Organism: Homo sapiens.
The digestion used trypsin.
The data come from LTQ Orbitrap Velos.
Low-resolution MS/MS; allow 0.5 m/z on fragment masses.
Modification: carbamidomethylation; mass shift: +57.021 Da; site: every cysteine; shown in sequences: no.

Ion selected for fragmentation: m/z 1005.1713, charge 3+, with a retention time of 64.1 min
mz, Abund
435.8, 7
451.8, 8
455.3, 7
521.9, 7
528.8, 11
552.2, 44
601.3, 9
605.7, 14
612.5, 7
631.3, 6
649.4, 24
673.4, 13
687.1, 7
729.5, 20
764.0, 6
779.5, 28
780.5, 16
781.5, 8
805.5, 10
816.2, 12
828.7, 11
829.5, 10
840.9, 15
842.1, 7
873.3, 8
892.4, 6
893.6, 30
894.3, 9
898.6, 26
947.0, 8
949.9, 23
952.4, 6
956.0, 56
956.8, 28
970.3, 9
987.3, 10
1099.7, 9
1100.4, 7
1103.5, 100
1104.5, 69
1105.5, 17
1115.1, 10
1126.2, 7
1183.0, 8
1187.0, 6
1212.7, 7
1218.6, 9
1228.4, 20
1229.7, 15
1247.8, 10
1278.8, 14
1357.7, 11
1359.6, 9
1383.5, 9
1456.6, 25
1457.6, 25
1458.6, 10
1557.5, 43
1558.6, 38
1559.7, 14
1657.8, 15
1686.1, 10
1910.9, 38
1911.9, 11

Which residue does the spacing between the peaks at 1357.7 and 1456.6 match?
Observed 98.9, residue mass 99.1, matched to valine (V).

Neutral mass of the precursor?
The m/z less the proton mass (1.00728), all multiplied by 3, is 3012.492 Da.

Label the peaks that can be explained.
649.4 [y(5)], 1103.5 [y(9)], 552.2 [y(9)^2], 1218.6 [y(10)], 779.5 [y(14)^2], 828.7 [y(15)^2], 893.6 [y(16)^2], 949.9 [y(17)^2], 1099.7 [y(19)^2], 1278.8 [y(22)^2], 687.1 [b(6)], 816.2 [b(7)], 1357.7 [b(11)], 1456.6 [b(12)], 898.6 [b(16)^2], 1910.9 [b(17)], 956.0 [b(17)^2], 1183.0 [b(21)^2], 631.3 [y(5)-H2O], 1104.5 [y(9) 13C], 1457.6 [b(12) 13C], 1911.9 [b(17) 13C]

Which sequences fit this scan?
ARDDTKEWLIEVPGNADPLEDQFAKR (confidence 99%)

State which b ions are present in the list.
b6, b7, b11, b12, b16, b17 and b21.

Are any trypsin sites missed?
Missed after R2, K6 and K25; count 3.

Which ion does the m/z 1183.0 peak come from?
Peak at m/z 1183.0, assigned b(21)^2: the first 21 residues (ARDDTKEWLIEVPGNADPLED), charge 2+.